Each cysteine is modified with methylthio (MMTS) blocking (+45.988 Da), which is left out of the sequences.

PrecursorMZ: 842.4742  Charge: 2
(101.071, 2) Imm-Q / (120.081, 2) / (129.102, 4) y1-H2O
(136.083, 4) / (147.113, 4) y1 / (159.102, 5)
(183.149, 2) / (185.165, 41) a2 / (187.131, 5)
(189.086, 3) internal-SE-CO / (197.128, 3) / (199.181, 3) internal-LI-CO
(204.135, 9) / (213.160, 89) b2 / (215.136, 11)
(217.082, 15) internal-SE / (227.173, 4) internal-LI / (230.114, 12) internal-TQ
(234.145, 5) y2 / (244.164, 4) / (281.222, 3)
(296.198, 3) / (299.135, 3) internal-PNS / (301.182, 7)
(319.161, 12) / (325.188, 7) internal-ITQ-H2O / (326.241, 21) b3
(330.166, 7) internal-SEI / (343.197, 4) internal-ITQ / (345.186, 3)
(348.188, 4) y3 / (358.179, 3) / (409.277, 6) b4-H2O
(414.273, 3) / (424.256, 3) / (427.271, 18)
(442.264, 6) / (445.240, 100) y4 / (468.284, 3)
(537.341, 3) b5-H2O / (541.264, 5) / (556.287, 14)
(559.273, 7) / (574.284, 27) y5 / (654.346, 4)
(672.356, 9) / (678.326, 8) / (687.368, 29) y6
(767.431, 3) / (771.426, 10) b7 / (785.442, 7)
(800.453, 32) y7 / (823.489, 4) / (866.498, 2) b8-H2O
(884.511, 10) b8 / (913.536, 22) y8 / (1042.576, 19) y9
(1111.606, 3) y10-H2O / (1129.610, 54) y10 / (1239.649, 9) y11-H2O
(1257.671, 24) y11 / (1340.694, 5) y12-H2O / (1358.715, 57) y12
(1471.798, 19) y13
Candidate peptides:
#1 VLITQSEIILEPNSK	0.90
Mods: none
Formula: C75H130N18O25
Calculated mass: 1682.9455 Da
Mass error: -6.9 ppm
Explained intensity: 80%
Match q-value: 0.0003
Measured neutral mass: 1682.934 Da

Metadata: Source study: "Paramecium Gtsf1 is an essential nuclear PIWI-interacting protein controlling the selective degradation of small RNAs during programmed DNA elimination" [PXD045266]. This one is from Paramecium triaurelia. The study asks how germline-specific scnRNAs are selected during programmed DNA elimination in Paramecium and identifies Gtsf1 as a Ptiwi09 partner. For the proteomics, 3xFLAG-Ptiwi09-expressing cells and non-transformed control cells near the onset of autogamy were used for anti-FLAG immunoprecipitation. Co-purified proteins were compared by label-free MS: four Ptiwi09 IP replicates against two control IP replicates. Conditions of this sample: strain: 51; material: whole cells; time: about 1.5 h before onset of autogamy; extract: anti-FLAG immunoprecipitation. Cleavage enzyme: trypsin. Analysis was carried out on LTQ Orbitrap Elite.